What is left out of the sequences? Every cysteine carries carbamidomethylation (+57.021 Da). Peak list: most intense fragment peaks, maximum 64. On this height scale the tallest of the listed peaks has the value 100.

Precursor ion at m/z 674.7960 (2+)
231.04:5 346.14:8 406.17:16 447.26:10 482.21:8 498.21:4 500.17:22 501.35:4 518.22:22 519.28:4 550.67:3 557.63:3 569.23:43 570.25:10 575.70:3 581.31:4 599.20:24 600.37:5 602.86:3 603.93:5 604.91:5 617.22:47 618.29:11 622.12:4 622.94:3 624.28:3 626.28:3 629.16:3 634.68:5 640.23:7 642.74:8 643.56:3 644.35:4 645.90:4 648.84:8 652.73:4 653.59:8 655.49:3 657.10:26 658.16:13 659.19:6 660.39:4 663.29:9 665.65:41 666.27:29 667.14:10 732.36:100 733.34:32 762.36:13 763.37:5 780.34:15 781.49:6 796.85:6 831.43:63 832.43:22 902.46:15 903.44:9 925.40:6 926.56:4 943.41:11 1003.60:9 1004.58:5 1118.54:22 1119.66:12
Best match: TEDTGIYYCAR
Reliability: confident
PTMs: only the fixed ones
Precursor mass error: +0.7 ppm
Intensity explained: 59%
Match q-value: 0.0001
Protein match: Ig-like domain-containing protein (Ighv3-72l1, D4ACR1)
Residues: 90-100
Organism: Rattus norvegicus
Residues the ladder does not order: G5-I6, C9-R11
Peaks accounted for:
231.04 5 b2+
346.14 8 b3+
406.17 16 y3+
447.26 10 b4+
482.21 8 ?
498.21 4 ?
500.17 22 ?
501.35 4 ?
518.22 22 ?
519.28 4 ?
550.67 3 ?
557.63 3 ?
569.23 43 y4+
570.25 10 y4+ M+1
575.70 3 ?
581.31 4 ?
599.20 24 b6-H2O+
600.37 5 b6-H2O+ M+1
602.86 3 ?
603.93 5 ?
604.91 5 ?
617.22 47 b6+
618.29 11 b6+ M+1
622.12 4 ?
622.94 3 ?
624.28 3 y10++
626.28 3 ?
629.16 3 ?
634.68 5 ?
640.23 7 ?
642.74 8 ?
643.56 3 ?
644.35 4 ?
645.90 4 ?
648.84 8 ?
652.73 4 ?
653.59 8 ?
655.49 3 ?
657.10 26 ?
658.16 13 ?
659.19 6 ?
660.39 4 ?
663.29 9 ?
665.65 41 precursor-H2O++
666.27 29 ?
667.14 10 ?
732.36 100 y5+
733.34 32 y5+ M+1
762.36 13 b7-H2O+
763.37 5 b7-H2O+ M+1
780.34 15 b7+
781.49 6 b7+ M+1
796.85 6 ?
831.43 63 ?
832.43 22 ?
902.46 15 y7+
903.44 9 y7+ M+1
925.40 6 b8-H2O+
926.56 4 b8-H2O+ M+1
943.41 11 b8+
1003.60 9 y8+
1004.58 5 y8+ M+1
1118.54 22 y9+
1119.66 12 y9+ M+1

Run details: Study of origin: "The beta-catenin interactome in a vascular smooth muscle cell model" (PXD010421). The biological material was derived from Rattus norvegicus. Sample details: strain: A10 (ATCC CRL-1476); material: aortic vascular smooth muscle cells; medium: high glucose DMEM with 10% fetal bovine serum; treatment: anti-beta-catenin antibody pull-down; extract: immunoprecipitate eluate. Proteins were cut into peptides with trypsin. Peptides were fragmented with CID and the spectra were recorded on LTQ Orbitrap Elite. Fragment masses are of low resolution, good to about 0.5 m/z.